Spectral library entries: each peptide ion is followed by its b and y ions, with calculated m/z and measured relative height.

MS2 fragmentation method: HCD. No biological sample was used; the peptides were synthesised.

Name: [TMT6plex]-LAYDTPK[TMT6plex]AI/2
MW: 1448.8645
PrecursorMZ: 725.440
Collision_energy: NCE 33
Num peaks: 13
343.254 55 b1
414.291 40 b2
560.397 3 y3
577.355 18 b3
624.374 43 b7++
657.450 52 y4
659.892 43 b8++
692.382 100 b4
758.497 85 y5
793.429 25 b5
873.524 16 y6
1036.588 21 y7
1107.625 31 y8

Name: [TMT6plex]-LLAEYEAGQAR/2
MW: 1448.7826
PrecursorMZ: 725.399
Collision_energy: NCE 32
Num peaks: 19
175.119 55 y1
246.156 6 y2
343.254 100 b1
374.215 2 y3
431.236 5 y4
456.338 52 b2
502.273 56 y5
527.375 27 b3
631.316 8 y6
656.418 42 b4
794.379 29 y7
819.481 14 b5
923.422 20 y8
948.524 30 b6
994.459 29 y9
1019.561 9 b7
1076.583 6 b8
1107.543 27 y10
1204.641 4 b9

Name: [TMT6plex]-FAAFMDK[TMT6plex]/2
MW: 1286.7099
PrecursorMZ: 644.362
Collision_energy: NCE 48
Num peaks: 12
376.276 98 y1
377.239 99 b1
448.276 100 b2
491.303 40 y2
519.313 76 b3
622.343 20 y3
666.381 30 b4
769.412 13 y4
797.422 7 b5
840.449 8 y5
911.486 7 y6
912.449 15 b6

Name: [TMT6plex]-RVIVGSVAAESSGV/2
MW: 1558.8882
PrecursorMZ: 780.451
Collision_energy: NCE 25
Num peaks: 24
118.086 4 y1
175.108 11 y2
262.140 12 y3
349.172 12 y4
386.271 5 b1
470.811 12 b7++
478.214 7 y5
506.329 20 b8++
541.848 29 b9++
549.251 9 y6
598.424 8 b3
606.369 100 b10++
620.289 5 y7
649.885 57 b11++
693.401 47 b12++
697.492 14 b4
721.912 41 b13++
841.546 7 b6
940.614 10 b7
962.479 6 y11
1011.651 16 b8
1082.688 17 b9
1211.731 19 b10
1298.763 6 b11

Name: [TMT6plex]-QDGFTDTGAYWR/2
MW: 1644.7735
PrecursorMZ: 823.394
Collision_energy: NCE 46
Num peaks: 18
175.119 100 y1
358.229 44 b1
361.198 19 y2
473.256 67 b2
524.262 7 y3
530.277 39 b3
595.299 5 y4
652.320 13 y5
677.346 37 b4
753.368 50 y6
778.393 10 b5
868.395 4 y7
893.420 39 b6
969.442 2 y8
994.468 7 b7
1051.489 17 b8
1122.526 3 b9
1173.532 12 y10

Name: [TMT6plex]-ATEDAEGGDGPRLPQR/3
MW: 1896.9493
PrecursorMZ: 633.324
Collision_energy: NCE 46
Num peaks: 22
175.119 70 y1
301.207 26 b1
303.178 5 y2
383.738 5 y6++
400.230 59 y3
402.255 19 b2
412.248 82 y7++
513.314 30 y4
526.783 6 y10++
531.298 23 b3
591.305 1 y11++
626.823 8 y12++
646.325 100 b4
684.337 2 y13++
693.328 4 b12++
717.362 23 b5
823.490 4 y7
846.404 6 b6
903.426 3 b7
960.447 3 b8
1075.474 6 b9
1132.496 1 b10

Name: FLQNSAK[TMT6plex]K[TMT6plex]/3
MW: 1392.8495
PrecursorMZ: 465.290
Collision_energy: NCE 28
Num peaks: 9
261.160 12 b2
367.270 12 y2++
376.276 11 y1
389.218 3 b3
402.789 20 y3++
446.305 30 y4++
503.326 76 y5++
567.356 100 y6++
623.898 6 y7++

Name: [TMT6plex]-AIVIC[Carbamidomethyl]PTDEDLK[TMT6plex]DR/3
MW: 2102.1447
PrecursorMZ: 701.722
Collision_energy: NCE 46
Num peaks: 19
175.119 46 y1
290.146 6 y2
301.207 81 b1
380.748 13 y4++
414.291 100 b2
438.261 3 y5++
502.782 5 y6++
513.360 83 b3
626.444 21 b4
647.404 3 y3
659.346 2 y9++
760.488 12 y4
786.474 5 b5
875.515 3 y5
1004.557 6 y6
1119.584 1 y7
1220.632 2 y8
1317.685 5 y9
1477.715 2 y10

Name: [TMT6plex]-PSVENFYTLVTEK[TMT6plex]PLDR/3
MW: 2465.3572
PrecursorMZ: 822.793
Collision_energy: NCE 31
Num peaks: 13
175.119 75 y1
429.274 38 y5++
500.283 25 y4
544.319 25 y7++
756.409 25 b5
857.541 12 y5
903.477 25 b6
984.048 50 b13++
986.583 12 y6
1087.631 50 y7
1146.630 100 b16++
1167.588 12 b8
1186.699 25 y8

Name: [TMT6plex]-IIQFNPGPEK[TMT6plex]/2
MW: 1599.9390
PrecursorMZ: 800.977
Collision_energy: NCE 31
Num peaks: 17
343.254 40 b1
376.276 19 y1
378.726 4 y5++
456.338 29 b2
584.397 29 b3
602.371 17 y3
659.393 12 y4
731.465 25 b4
756.445 100 y5
845.508 67 b5
870.488 26 y6
942.561 3 b6
999.582 9 b7
1017.557 21 y7
1145.615 17 y8
1225.678 7 b9
1258.699 24 y9

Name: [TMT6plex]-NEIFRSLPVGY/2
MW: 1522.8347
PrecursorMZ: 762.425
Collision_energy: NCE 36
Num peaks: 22
182.081 20 y1
239.103 29 y2
338.171 12 y3
344.213 42 b1
435.224 82 y4
445.258 100 b5++
473.256 79 b2
488.774 48 b6++
545.316 50 b7++
548.308 11 y5
586.340 95 b3
593.843 85 b8++
643.377 58 b9++
671.888 58 b10++
733.408 52 b4
791.441 23 y7
889.509 23 b5
938.509 32 y8
976.541 18 b6
1051.594 74 y9
1089.625 32 b7
1180.636 48 y10

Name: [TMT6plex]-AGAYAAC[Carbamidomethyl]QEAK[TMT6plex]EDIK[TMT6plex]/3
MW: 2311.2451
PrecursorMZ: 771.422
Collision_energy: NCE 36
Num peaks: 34
301.207 26 b1
358.229 13 b2
376.276 42 y1
429.266 33 b3
489.360 91 y2
545.847 11 y5++
581.366 38 y6++
592.329 34 b4
604.387 20 y3
645.887 8 y7++
663.366 34 b5
709.916 8 y8++
733.429 23 y4
734.403 31 b6
789.932 17 y9++
790.419 28 b11++
825.450 18 y10++
854.940 17 b12++
860.969 20 y11++
894.434 11 b7
912.454 100 b13++
942.500 22 y12++
968.996 12 b14++
978.019 16 y13++
1006.530 28 y14++
1022.493 7 b8
1090.687 6 y5
1151.535 15 b9
1161.724 7 y6
1222.572 7 b10
1290.767 5 y7
1578.856 5 y9
1579.830 2 b11
1649.893 2 y10

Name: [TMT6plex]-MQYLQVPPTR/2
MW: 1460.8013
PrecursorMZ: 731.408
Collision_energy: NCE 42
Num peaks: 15
175.119 79 y1
276.167 6 y2
361.211 57 b1
373.219 12 y3
470.272 100 y4
489.269 68 b2
569.341 17 y5
652.333 81 b3
697.399 14 y6
765.417 59 b4
810.483 13 y7
893.475 71 b5
973.547 13 y8
992.544 13 b6
1101.605 13 y9